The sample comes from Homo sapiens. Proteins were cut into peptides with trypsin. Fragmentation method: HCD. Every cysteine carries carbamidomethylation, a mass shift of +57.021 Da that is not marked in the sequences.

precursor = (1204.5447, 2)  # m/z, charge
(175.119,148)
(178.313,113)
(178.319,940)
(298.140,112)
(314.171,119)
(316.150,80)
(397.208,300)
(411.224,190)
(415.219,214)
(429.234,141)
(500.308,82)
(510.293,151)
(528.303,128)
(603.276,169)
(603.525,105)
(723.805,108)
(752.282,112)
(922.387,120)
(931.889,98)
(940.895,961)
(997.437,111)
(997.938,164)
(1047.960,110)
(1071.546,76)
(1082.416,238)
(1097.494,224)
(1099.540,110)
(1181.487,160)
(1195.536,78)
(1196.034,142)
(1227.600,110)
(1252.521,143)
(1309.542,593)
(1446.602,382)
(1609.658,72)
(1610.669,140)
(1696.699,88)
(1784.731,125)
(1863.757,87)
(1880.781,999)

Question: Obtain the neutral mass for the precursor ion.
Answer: First m/z − 1.00728, then × 2: 2407.075 Da.

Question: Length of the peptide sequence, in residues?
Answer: Number of residues: 22.

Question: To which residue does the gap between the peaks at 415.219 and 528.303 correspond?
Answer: Taking the difference yields 113.084, in agreement with leucine or isoleucine (L/I), residue mass 113.084.

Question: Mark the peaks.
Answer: y1+ +R = 175.119 | y6+ = 752.282 | y8+ +GL = 922.387 | y9+ +C = 1082.416 | y10+ +V = 1181.487 | y11+ +A = 1252.521 | y12+ +G = 1309.542 | y13+ +H = 1446.602 | y13++ = 723.805 | y14+ +Y = 1609.658 | y15+ +S = 1696.699 | y17+ +PS = 1880.781 | y17++ = 940.895 | y18++ +L = 997.437 | y19++ +T = 1047.960 | y20++ +V = 1097.494 | b3+ +VDV = 314.171 | b4+ +T = 415.219 | b5+ +L = 528.303 | b10+ = 1099.540 | b12+ +GA = 1227.600 | y17-NH3+ = 1863.757 | y17-H2O++ = 931.889 | b4-H2O+ = 397.208 | b5-H2O+ = 510.293 | a5+ = 500.308 | a10+ = 1071.546 | prec-H2O++ = 1195.536 | prec-NH3++ = 1196.034 | internal DVT-H2O = 298.140 | internal DVT = 316.150 | internal DVTL = 429.234 | y18++ iso1 = 997.938

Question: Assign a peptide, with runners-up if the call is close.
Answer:
1. VDVTLPSSYHGAVCGLCGNMDR (99%)